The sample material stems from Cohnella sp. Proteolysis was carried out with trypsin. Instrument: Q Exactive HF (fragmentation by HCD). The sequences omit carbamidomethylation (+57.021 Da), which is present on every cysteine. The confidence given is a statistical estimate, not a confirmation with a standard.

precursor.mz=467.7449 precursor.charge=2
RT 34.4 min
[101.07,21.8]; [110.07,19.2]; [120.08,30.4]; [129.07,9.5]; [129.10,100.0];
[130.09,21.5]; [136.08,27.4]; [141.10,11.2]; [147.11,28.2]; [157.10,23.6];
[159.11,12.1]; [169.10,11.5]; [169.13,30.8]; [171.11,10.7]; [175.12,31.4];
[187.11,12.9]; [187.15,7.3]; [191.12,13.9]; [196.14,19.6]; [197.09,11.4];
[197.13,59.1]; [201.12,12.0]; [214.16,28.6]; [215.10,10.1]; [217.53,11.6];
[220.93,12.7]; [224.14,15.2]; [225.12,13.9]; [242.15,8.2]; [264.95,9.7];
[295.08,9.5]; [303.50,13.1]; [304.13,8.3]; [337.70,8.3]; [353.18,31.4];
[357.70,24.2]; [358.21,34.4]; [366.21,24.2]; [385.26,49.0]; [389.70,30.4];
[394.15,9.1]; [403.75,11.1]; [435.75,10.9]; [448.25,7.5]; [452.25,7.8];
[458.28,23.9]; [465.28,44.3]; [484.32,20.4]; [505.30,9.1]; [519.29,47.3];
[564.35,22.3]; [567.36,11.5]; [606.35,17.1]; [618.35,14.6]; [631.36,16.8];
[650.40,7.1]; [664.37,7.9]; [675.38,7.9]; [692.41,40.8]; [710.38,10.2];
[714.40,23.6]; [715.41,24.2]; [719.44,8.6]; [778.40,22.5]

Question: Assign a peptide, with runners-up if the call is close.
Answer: GVM(ox)M(ox)VPLR
Certainty: 0.95

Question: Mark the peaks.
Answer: a2 (129.10); b2 (157.10); y1 (175.12); b3 (304.13); y6-CH4SO++ (357.70); y3 (385.26); y6++ (389.70); internal-VM(ox)M(ox) (394.15); parent-CH4SO++ (435.75); y4 (484.32); y5-CH4SO (567.36); y5 (631.36); y6-CH4SO (714.40); y6 (778.40)

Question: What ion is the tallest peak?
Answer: Peak m/z 129.10 -> a2: the first 2 residues (GV), charge 1+, minus CO.

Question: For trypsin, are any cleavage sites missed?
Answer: Missed cleavages: none.